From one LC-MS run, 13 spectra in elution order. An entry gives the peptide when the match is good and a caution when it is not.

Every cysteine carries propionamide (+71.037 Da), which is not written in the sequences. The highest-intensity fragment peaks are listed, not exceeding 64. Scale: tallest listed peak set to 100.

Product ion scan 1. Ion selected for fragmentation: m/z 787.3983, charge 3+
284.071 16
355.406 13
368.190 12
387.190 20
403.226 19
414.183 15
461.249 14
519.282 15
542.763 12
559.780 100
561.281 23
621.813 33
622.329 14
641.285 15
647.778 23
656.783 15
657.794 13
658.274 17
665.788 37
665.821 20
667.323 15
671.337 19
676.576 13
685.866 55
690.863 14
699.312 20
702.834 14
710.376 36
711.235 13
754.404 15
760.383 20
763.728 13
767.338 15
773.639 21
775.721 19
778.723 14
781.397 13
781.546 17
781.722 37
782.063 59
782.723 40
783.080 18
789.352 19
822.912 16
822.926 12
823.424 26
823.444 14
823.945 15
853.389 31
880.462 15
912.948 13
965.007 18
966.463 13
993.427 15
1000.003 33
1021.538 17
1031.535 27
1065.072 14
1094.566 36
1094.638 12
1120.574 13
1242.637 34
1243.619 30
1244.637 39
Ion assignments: 414.183 b4-H2O | 519.282 y4 | 559.780 b10++ | 621.813 y12++ | 685.866 y13++ | 699.312 b7-NH3 | 710.376 y20+++ | 754.404 y14++ | 781.397 precursor-H2O+++ | 781.722 precursor-NH3+++ | 782.063 precursor-NH3+++ isotope | 822.926 y15++ | 853.389 b8 | 912.948 b18-NH3++ | 965.007 y18++ | 1021.538 y19++ | 1031.535 y9 | 1065.072 y20++ | 1242.637 y12
Top hit: CGSLGNIHHKPGGGQVEVKS(fo)EK
Estimated confidence: 30%
Other contenders: CGSLGNIHHKPGGGQVEVKSEK(fo) - 5%; other - 65%
The doubt is over which residue is modified.
Observed mass: 2359.173 Da

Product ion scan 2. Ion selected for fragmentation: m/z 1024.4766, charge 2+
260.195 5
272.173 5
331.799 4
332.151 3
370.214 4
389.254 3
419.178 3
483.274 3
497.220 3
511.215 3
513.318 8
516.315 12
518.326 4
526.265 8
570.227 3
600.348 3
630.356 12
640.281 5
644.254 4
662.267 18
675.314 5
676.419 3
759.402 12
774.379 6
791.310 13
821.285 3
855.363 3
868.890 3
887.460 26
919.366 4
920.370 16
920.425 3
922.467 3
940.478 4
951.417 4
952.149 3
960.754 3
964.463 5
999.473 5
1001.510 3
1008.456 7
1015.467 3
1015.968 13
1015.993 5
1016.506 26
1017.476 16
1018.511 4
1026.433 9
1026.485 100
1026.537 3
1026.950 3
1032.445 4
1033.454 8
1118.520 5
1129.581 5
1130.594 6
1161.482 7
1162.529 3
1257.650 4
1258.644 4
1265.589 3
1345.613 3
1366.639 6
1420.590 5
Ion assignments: 260.195 y2 | 516.315 y4 | 630.356 y5 | 644.254 b5-H2O | 662.267 b5 | 759.402 y6 | 791.310 b6 | 887.460 y7 | 919.366 b7 | 999.473 y8-NH3 | 1015.467 precursor-H2O++ | 1015.968 precursor-NH3++ | 1016.506 y8 | 1032.445 b8 | 1129.581 y9 | 1130.594 y9 isotope | 1161.482 b9 | 1257.650 y10 | 1258.644 y10 isotope
Top hit: (fo)-LCSQMEQLEQENQQLK
Estimated confidence: 85%
Other contenders: other - 15%
Mass error: +1.8 ppm
Backbone bonds with an ion: 9 of 15
Source protein: GRIP1-associated protein 1 (GRIPAP1, Q4V328)
Observed mass: 2046.939 Da

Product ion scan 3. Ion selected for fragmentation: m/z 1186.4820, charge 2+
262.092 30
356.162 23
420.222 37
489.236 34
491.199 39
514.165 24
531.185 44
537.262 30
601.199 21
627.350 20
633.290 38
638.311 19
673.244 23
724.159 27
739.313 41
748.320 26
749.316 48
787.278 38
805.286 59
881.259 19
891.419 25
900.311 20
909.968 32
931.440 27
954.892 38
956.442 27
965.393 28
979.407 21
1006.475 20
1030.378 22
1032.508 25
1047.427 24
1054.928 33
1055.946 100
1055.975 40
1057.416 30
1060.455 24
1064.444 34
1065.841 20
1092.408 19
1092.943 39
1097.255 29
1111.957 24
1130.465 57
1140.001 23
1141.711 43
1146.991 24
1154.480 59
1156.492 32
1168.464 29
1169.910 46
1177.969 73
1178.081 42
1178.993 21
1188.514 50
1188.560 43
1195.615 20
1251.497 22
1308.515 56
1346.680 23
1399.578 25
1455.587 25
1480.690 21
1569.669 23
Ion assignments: 489.236 y5 | 514.165 b5-NH3 | 531.185 b5 | 601.199 b6-NH3 | 633.290 y7 | 748.320 y8 | 1047.427 b10-NH3 | 1055.946 y22++ | 1064.444 b10 | 1154.480 precursor-CH4SO++ | 1177.969 precursor-NH3++ | 1251.497 y13 | 1308.515 y14 | 1455.587 y15
Top hit: NM(ox)PGDSADLFGDGTTEDGSAAN(deam)GR
Estimated confidence: 40%
Other contenders: NMP(ox)GDSADLFGDGTTEDGSAAN(deam)GR - 40%; other - 20%
The doubt is over which residue is modified.
Observed mass: 2370.949 Da

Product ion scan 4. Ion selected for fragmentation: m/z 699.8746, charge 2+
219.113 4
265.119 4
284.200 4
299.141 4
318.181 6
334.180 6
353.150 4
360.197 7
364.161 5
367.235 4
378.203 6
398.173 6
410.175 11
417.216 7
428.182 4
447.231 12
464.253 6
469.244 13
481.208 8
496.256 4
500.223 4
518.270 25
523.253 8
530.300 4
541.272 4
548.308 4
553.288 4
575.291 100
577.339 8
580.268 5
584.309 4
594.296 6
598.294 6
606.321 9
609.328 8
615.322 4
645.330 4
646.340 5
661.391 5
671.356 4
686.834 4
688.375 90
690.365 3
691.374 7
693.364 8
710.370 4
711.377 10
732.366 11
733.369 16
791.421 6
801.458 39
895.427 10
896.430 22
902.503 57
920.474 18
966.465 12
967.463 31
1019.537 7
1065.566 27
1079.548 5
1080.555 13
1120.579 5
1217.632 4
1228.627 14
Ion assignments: 265.119 YT internal | 334.180 b3 | 360.197 y3 | 378.203 YTL internal | 398.173 AYY internal | 428.182 YYT internal | 447.231 y4 | 518.270 y5 | 575.291 y6 | 580.268 b5-H2O | 598.294 b5 | 671.356 y7-NH3 | 688.375 y7 | 693.364 b6-H2O | 711.377 b6 | 801.458 y8 | 902.503 y9 | 1065.566 y10 | 1228.627 y11
Top hit: VAYYTLIGASGQR
Estimated confidence: 99%
Mass error: +3.1 ppm
Backbone bonds with an ion: 9 of 12
Source protein: Complement C3 (C3, P01024)
Observed mass: 1397.735 Da

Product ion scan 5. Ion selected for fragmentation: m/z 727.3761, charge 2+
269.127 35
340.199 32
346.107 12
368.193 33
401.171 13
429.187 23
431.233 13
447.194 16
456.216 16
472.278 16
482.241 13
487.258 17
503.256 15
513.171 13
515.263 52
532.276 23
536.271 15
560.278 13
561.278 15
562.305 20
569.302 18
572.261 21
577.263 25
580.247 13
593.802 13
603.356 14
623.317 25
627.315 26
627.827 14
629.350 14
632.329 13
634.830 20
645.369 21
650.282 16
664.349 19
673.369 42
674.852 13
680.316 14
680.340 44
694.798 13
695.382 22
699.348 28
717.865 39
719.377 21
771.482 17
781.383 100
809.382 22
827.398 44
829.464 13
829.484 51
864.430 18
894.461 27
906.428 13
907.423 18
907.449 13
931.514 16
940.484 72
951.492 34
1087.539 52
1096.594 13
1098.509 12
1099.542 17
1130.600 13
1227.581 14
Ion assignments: 340.199 y3 | 447.194 LEM(ox)G internal | 503.256 b4 | 560.278 b5 | 623.317 y6 | 645.369 a6 | 673.369 b6 | 680.340 y7 | 781.383 y8 | 894.461 y9 | 951.492 y10 | 1227.581 y12
Top hit: ILEM(ox)GITGPEGHAL
Estimated confidence: 99%
Mass error: +6.4 ppm
Backbone bonds with an ion: 7 of 13
Source protein: Dihydropyrimidinase-related protein 1 (CRMP1, Q14194)
Observed mass: 1452.738 Da

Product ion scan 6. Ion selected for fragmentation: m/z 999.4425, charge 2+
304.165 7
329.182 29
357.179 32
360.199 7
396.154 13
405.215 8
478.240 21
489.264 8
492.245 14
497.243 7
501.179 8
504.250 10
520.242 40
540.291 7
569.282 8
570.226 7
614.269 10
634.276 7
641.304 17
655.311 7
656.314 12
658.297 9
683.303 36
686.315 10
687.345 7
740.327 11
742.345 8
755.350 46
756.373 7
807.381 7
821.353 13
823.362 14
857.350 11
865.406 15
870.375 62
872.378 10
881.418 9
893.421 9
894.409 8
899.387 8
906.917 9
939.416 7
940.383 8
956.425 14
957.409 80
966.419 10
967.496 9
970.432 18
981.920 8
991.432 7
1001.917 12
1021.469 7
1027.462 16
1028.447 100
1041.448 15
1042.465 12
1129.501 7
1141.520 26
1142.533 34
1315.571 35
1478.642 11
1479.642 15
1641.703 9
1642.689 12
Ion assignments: 329.182 a4 | 357.179 b4 | 405.215 AGIY internal | 478.240 y4 | 492.245 a5 | 501.179 YYC internal | 520.242 b5 | 641.304 y5 | 655.311 a6 | 658.297 y11++ | 683.303 b6 | 755.350 y6 | 821.353 y13++ | 857.350 b7 | 870.375 y7 | 940.383 y8-NH3 | 957.409 y8 | 970.432 b8 | 1028.447 y9 | 1141.520 y10 | 1142.533 y10 isotope | 1315.571 y11 | 1478.642 y12 | 1479.642 y12 isotope | 1641.703 y13
Top hit: DAGIYYCLASN(deam)NYGM(ox)VR
Estimated confidence: 95%
Mass error: +2.3 ppm
Backbone bonds with an ion: 10 of 16
Source protein: Contactin-1 (CNTN1, Q12860)
Observed mass: 1996.870 Da

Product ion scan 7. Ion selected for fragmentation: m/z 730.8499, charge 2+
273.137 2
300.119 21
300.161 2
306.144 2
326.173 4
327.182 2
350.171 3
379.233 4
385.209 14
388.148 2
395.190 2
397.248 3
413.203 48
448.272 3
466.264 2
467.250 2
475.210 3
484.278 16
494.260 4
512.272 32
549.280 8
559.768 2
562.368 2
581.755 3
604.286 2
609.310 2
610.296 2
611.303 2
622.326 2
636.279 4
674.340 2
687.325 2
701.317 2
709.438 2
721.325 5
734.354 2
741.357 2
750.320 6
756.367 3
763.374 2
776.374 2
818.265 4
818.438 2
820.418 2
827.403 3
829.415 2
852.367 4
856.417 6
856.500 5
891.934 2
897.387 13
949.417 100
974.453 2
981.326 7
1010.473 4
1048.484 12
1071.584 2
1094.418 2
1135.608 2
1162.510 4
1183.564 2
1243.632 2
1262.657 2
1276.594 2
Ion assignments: 300.119 b3 | 326.173 PDL internal | 385.209 a4 | 395.190 b4-H2O | 413.203 b4 | 475.210 y8++ | 484.278 a5 | 494.260 b5-H2O | 512.272 b5 | 549.280 y4 | 687.325 y12++ | 721.325 y6 | 852.367 y7 | 949.417 y8 | 1048.484 y9 | 1276.594 y11
Top hit: SPDLVPMGDWTSR
Estimated confidence: 99%
Mass error: +5.9 ppm
Backbone bonds with an ion: 8 of 12
Source protein: AP-2 complex subunit alpha-2 (AP2A2, O94973)
Observed mass: 1459.685 Da

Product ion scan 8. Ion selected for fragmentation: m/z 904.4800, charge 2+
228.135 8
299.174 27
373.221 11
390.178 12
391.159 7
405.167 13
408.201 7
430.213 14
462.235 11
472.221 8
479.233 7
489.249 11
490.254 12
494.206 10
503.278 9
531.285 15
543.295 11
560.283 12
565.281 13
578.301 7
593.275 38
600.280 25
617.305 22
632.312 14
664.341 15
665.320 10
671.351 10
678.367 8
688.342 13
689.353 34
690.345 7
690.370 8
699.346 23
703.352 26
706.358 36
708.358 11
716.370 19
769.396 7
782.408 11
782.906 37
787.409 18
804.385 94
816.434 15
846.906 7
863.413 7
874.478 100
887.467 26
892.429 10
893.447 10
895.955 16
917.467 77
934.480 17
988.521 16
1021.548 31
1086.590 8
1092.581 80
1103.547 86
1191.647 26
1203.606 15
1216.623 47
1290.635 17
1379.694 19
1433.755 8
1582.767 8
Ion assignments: 228.135 b3 | 299.174 QVA internal | 373.221 y3 | 390.178 FNQ internal | 472.221 b5-NH3 | 489.249 b5 | 600.280 b6-NH3 | 617.305 b6 | 664.341 y5 | 699.346 b7-NH3 | 716.370 b7 | 769.396 b8-H2O | 782.408 y13-NH3++ | 787.409 b8 | 874.478 y7 | 895.955 precursor-NH3++ | 917.467 b9-NH3 | 934.480 b9 | 1021.548 y8 | 1092.581 y9 | 1191.647 y10 | 1433.755 y12
Top hit: GAVFNQVAFPLQYTPR
Estimated confidence: 99%
Mass error: +2.1 ppm
Backbone bonds with an ion: 9 of 15
Source protein: Splicing factor 3B subunit 3 (SF3B3, Q15393)
Observed mass: 1806.945 Da

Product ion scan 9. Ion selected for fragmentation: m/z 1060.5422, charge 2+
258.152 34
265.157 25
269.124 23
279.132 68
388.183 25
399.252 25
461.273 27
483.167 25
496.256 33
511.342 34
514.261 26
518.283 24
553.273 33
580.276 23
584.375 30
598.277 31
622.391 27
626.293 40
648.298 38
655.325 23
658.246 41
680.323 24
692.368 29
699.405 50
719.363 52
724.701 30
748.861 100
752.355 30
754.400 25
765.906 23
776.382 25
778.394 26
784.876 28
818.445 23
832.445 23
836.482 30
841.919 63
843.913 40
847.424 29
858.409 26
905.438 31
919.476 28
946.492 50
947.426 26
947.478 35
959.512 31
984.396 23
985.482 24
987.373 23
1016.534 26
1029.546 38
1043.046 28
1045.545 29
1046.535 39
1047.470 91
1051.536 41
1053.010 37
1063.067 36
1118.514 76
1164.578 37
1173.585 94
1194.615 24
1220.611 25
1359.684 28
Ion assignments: 514.261 y9-H2O++ | 584.375 y5 | 699.405 y6 | 719.363 b6 | 847.424 b7 | 946.492 b8 | 1045.545 y9 | 1051.536 precursor-NH3++ | 1173.585 y11
Top hit: AIEIYEQVGANTMDNPLLK picked at isotope +1
Estimated confidence: 45%
Other contenders: other - 55%
Observed mass: 2119.070 Da (M+1 peak)

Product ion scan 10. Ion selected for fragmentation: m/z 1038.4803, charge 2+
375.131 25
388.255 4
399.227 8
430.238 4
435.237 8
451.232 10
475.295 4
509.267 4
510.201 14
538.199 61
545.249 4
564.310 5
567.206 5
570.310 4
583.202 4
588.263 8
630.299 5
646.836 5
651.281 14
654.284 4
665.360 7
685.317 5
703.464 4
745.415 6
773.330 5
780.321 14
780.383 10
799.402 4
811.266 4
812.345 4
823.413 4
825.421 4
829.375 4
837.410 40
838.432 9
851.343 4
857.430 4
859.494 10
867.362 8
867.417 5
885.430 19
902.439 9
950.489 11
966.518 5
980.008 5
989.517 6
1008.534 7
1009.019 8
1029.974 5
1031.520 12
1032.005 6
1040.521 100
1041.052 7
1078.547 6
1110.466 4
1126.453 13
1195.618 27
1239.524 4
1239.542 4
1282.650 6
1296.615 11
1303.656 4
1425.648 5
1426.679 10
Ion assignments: 375.131 b3 | 451.232 y3 | 510.201 a4 | 538.199 b4 | 564.310 y4 | 651.281 b5 | 665.360 y5 | 780.321 b6 | 780.383 y6 | 837.410 y7 | 867.362 b7 | 950.489 y8 | 1029.974 precursor-NH3++ | 1078.547 y9 | 1126.453 b9 | 1239.542 b10 | 1296.615 y11 | 1425.648 y12
Top hit: (fo)-MSQYLESMQIGDTIEFR
Estimated confidence: 90%
Mass error: +5.8 ppm
Backbone bonds with an ion: 12 of 16
Source protein: NADH-cytochrome b5 reductase 3 (CYB5R3, P00387)
Observed mass: 2074.946 Da

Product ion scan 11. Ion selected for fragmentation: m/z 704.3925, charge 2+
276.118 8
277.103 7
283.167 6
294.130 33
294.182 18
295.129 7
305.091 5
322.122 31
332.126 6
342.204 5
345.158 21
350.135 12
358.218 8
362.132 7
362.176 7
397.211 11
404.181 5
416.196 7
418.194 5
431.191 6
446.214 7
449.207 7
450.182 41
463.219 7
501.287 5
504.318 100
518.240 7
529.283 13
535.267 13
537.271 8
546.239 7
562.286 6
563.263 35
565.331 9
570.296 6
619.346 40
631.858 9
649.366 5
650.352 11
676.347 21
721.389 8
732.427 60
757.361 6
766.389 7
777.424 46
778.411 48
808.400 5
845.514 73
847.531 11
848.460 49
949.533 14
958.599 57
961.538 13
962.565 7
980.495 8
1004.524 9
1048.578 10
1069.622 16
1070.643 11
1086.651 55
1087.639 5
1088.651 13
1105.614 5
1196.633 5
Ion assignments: 294.130 a2 | 294.182 y2 | 322.122 b2 | 342.204 ILD internal | 416.196 CQL internal | 450.182 b3 | 504.318 y4 | 529.283 CQLI internal | 535.267 a4 | 546.239 b4-NH3 | 563.263 b4 | 619.346 y5 | 676.347 b5 | 732.427 y6 | 845.514 y7 | 958.599 y8 | 1069.622 y9-NH3 | 1086.651 y9
Top hit: FCQLILDPIFK
Estimated confidence: 99%
Mass error: +5.1 ppm
Backbone bonds with an ion: 7 of 10
Source protein: Elongation factor 2 (EEF2, P13639)
Observed mass: 1406.770 Da

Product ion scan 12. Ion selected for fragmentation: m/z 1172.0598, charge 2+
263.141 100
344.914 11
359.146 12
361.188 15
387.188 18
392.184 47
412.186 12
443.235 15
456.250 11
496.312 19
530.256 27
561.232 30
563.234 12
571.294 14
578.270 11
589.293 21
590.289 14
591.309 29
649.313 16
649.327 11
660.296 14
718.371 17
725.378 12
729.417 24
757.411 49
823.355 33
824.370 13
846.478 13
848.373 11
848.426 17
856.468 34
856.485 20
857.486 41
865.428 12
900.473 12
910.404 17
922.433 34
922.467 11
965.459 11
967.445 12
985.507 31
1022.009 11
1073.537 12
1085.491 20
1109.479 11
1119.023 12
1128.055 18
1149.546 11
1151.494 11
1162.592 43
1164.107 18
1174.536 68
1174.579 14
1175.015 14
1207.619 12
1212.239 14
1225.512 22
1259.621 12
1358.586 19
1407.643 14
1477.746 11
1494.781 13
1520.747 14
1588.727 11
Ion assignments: 263.141 y2 | 387.188 GSIE internal | 392.184 y3 | 649.313 y6 | 729.417 a7 | 757.411 b7 | 823.355 y7 | 856.485 b8 | 922.433 y8 | 985.507 b9 | 1085.491 y9 | 1358.586 y12 | 1520.747 b14
Top hit: ISSLDQLVEGESYVCGSIEPF
Estimated confidence: 90%
Mass error: +2.7 ppm
Backbone bonds with an ion: 9 of 20
Source protein: Serine/threonine-protein kinase DCLK1 (DCLK1, O15075)
Observed mass: 2342.105 Da

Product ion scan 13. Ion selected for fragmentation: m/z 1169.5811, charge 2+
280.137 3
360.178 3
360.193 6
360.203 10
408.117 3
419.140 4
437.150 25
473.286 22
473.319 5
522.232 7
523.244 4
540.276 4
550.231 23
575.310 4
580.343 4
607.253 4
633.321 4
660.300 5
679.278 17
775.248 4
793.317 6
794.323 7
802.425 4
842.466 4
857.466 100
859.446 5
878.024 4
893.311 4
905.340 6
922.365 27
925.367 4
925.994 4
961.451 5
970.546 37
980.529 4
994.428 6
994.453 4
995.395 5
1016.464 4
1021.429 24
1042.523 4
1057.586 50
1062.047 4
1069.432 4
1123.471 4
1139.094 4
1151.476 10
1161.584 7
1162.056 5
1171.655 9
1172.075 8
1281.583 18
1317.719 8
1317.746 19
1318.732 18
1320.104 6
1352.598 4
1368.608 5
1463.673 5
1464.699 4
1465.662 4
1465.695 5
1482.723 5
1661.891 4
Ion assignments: 360.203 y3 | 419.140 b4-H2O | 437.150 b4 | 473.286 y4 | 550.231 b5 | 679.278 b6 | 793.317 b7 | 857.466 y7 | 905.340 b8-NH3 | 922.365 b8 | 970.546 y8 | 1021.429 b9 | 1057.586 y9 | 1151.476 b10-NH3 | 1281.583 b11 | 1317.746 y11 | 1368.608 b12 | 1463.673 b13-H2O | 1464.699 b13-NH3 | 1465.695 b13-NH3 isotope
Top hit: (fo)-GMYGIENEVFLSLPCILNAR
Estimated confidence: 85%
Other contenders: other - 15%
Mass error: -0.9 ppm
Backbone bonds with an ion: 11 of 19
Source protein: L-lactate dehydrogenase B chain (LDHB, P07195)
Observed mass: 2337.148 Da

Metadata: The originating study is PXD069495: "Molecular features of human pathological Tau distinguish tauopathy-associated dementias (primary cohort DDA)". Taxonomy: Homo sapiens. Recorded for this sample: material: cerebral cortex; clinical group: chronic traumatic encephalopathy; extract: sarkosyl-insoluble fraction. The protease used was trypsin. The measurements were made on timsTOF Pro.